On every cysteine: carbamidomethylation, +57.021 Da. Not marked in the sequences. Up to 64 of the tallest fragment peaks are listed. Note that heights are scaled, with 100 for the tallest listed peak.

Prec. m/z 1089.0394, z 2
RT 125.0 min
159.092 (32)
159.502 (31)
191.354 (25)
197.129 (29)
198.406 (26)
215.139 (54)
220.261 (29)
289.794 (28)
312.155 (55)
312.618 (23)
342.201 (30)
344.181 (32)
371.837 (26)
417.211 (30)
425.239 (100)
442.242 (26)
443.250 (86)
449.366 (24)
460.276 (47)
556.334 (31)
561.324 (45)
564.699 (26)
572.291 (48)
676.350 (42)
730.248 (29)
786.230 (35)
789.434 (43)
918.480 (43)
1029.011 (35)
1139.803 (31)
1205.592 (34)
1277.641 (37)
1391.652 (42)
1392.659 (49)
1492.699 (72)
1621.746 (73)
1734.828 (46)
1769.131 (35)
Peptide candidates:
1. LDITLETDADTAELDTELAK	0.99
PTMs: none; Theoretical neutral mass: 2176.0635 Da; Precursor mass error: +0.4 ppm; Bond coverage: 11 of 19; From protein: Inter-alpha-trypsin inhibitor heavy chain 2 (ITIH2, A0A671XUQ4); Neutral mass: 2176.064 Da
Assigned peaks: 197.129: int. IT-H2O; 215.139: int. IT; 342.201: b3; 344.181: int. TLE; 425.239: b4-H2O; 443.250: b4; 460.276: y4; 556.334: b5; 561.324: y5; 676.350: y6; 789.434: y7; 918.480: y8; 1205.592: y11; 1391.652: y13; 1392.659: y13 M+1; 1492.699: y14; 1621.746: y15; 1734.828: y16

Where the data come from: The sample under study is from Sparus aurata. Digestion protease: trypsin. Acquisition instrument: Q Exactive.